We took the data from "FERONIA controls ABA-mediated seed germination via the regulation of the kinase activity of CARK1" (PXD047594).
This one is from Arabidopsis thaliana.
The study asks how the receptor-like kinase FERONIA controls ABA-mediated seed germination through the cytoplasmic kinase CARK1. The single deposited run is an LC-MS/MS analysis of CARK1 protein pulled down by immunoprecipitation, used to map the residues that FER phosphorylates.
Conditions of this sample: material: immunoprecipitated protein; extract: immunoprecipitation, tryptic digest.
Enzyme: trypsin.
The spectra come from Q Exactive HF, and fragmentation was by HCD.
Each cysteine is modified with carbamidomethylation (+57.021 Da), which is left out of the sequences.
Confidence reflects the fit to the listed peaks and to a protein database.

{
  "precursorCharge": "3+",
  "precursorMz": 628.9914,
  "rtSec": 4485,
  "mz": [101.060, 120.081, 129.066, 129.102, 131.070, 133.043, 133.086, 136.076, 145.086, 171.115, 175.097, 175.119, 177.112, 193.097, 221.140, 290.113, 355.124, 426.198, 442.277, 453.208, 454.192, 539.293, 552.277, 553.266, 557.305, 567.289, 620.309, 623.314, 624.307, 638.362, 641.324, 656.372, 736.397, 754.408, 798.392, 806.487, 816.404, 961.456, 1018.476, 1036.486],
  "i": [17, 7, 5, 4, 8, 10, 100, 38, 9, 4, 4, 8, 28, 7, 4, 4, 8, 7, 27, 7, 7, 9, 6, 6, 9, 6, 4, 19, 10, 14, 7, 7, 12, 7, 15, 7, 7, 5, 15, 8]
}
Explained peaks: nothing assigned
Matches: unknown